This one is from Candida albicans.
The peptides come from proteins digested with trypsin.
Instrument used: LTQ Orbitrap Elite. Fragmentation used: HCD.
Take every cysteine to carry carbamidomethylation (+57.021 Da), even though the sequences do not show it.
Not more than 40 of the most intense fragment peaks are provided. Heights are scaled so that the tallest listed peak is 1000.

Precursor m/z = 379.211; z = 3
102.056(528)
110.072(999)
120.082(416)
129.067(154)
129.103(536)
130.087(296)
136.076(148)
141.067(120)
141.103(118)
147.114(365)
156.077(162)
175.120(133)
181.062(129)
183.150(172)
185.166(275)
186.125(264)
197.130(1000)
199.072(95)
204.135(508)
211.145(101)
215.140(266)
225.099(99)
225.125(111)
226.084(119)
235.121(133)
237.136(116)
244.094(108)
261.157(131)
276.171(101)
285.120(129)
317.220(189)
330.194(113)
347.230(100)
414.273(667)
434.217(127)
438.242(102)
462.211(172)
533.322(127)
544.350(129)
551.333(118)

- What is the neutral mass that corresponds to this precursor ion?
  Neutral mass = 3 × (m/z − 1.00728) = 1134.611 Da.

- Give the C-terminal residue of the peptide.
  Lysine (K)

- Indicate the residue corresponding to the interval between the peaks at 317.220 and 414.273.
  Peak-to-peak difference 97.053; matches proline (P), residue mass 97.053.

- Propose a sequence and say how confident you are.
  ELENVHPLGK
How sure: almost certain, 99%

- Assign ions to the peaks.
  147.114 (y1 +K) | 204.135 (y2 +G) | 317.220 (y3 +L) | 414.273 (y4 +P) | 551.333 (y5 +H) | 276.171 (y5²⁺) | 129.103 (y1-H2O) | 130.087 (y1-NH3) | 186.125 (y2-H2O) | 438.242 (y8-H2O²⁺) | 225.125 (b2-H2O) | 102.056 (a1) | 215.140 (a2) | 183.150 (internal PL-CO) | 211.145 (internal PL) | 226.084 (internal EN-H2O) | 235.121 (internal HP) | 237.136 (internal VH) | 244.094 (internal EN) | 110.072 (imm(H))

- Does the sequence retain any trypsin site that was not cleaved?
  It has none.

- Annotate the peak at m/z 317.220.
  The ion observed at m/z 317.220 is y3. It represents the last 3 residues (LGK), charge 1+.

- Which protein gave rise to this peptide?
  glutathione transferase (GTT12, A0A1D8PJX4), residues 46 to 55; number of other genes with the same peptide: 1.

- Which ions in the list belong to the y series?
  y1, y2, y3, y4 and y5.